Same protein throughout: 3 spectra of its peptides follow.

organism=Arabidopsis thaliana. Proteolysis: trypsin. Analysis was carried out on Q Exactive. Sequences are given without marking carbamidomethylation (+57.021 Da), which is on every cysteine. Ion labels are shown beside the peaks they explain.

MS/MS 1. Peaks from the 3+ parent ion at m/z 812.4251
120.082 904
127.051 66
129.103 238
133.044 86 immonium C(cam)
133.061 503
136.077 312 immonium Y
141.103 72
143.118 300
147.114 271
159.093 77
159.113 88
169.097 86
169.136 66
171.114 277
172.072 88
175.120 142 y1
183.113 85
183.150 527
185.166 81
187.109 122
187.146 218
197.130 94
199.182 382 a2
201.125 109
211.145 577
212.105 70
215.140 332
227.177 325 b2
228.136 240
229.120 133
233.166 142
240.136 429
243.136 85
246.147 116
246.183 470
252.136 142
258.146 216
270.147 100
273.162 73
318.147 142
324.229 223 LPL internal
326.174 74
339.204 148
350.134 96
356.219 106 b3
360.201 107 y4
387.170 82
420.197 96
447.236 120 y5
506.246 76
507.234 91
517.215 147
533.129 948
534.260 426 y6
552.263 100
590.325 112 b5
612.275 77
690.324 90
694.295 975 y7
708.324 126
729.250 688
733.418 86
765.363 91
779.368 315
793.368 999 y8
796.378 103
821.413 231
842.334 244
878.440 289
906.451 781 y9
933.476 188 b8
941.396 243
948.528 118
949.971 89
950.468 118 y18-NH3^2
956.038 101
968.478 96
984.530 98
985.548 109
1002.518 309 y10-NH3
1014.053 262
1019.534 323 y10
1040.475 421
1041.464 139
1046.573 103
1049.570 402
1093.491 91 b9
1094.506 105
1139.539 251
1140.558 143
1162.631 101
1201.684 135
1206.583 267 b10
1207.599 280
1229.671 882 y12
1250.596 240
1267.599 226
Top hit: LIEYATNQCLPLILVCSSGGAR, 99%

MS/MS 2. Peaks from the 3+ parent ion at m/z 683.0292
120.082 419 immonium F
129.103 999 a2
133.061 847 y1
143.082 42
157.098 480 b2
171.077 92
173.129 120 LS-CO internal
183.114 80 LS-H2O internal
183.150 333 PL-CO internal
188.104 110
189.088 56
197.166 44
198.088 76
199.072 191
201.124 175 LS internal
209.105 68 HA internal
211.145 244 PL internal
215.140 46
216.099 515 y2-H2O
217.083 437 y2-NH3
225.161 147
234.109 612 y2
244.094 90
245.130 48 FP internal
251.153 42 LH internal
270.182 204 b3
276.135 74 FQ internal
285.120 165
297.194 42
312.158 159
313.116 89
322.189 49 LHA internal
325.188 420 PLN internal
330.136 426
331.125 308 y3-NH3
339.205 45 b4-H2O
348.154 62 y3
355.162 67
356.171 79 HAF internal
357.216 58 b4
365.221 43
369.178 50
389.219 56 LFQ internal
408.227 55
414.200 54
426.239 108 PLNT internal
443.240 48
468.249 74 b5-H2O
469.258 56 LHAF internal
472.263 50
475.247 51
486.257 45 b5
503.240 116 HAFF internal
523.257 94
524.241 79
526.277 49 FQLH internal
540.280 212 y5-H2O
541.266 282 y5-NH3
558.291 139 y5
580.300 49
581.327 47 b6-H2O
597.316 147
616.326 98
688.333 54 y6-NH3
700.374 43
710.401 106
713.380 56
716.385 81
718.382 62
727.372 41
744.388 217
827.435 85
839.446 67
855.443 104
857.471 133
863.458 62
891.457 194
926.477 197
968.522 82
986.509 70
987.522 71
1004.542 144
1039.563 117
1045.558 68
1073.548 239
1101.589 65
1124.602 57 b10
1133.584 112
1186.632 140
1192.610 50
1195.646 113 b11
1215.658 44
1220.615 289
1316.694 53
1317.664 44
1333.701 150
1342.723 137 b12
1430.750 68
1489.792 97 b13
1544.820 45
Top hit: GVLSELFQLHAFFPLNTN, 99%

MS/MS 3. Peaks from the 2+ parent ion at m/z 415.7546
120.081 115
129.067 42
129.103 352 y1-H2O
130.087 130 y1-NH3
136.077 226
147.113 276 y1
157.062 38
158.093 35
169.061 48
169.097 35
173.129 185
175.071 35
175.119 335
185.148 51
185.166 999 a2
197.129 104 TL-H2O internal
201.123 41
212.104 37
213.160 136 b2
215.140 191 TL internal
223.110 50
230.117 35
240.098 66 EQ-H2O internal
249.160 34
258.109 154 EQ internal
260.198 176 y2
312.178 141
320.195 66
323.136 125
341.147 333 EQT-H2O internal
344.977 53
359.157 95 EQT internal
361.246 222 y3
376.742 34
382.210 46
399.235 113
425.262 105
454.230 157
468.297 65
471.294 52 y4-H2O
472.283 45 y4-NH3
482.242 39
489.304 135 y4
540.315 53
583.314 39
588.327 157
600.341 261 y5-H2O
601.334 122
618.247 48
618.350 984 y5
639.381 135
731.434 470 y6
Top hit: VIEQTLK, 99%

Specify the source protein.
Acetyl-coenzyme A carboxylase carboxyl transferase subunit beta, chloroplastic (accD, P56765).

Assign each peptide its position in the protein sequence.
LIEYATNQCLPLILVCSSGGAR (347-368), VIEQTLK (435-441), GVLSELFQLHAFFPLNTN (471-488).

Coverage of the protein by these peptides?
Sequence coverage: 47/488 residues, 10%.